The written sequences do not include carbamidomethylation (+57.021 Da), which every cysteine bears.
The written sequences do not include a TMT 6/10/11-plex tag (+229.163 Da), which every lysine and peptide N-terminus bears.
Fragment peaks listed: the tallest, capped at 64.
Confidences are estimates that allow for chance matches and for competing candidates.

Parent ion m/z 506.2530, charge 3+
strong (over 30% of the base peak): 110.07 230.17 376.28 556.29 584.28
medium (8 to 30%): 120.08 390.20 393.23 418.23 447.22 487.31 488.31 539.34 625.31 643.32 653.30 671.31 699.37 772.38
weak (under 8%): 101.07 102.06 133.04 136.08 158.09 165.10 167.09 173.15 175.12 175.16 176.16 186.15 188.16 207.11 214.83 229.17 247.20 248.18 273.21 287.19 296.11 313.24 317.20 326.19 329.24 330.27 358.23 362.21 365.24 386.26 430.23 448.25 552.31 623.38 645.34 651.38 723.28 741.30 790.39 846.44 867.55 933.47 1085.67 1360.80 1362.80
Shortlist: {"CGHSFCYK": "99%"}
Mods: only the fixed ones | Chemical formula: C61[13C]8H103N15[15N]2O17S2 | Precursor mass error: +0.2 ppm | Share of listed intensity explained: 70% | Cleavages seen: 7 of 7 | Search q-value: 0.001 | From protein: E3 ubiquitin-protein ligase COP1 (COP1, Q8NHY2) | Residues: 151-158 | Species: Homo sapiens | Residues the ladder does not order: none
Peak annotations:
376.28,y1
539.34,y2
699.37,y3
846.44,y4
933.47,y5
390.20,b1
447.22,b2
584.28,b3
671.31,b4
653.30,b4-H2O
362.21,a1
556.29,a3
643.32,a4
110.07,imm H
120.08,imm F
133.04,imm C(cam)
136.08,imm Y
230.17,cleaved tag

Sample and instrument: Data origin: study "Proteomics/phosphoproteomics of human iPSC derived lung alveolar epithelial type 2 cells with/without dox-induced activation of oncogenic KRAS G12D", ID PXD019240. This one is from Homo sapiens. Experimental condition: strain: iPSC line with NKX2-1 GFP and SFTPC tdTomato reporters; material: iPSC-derived alveolar epithelial type 2 cells; genotype: doxycycline-inducible KRAS G12D in AAVS1; extract: whole proteome; tmt mix: doxycycline vs vehicle. Peptides were produced with trypsin as the protease. Instrument of acquisition: Q Exactive HF-X. Charge deconvolution was applied to those fragments whose charge was readable.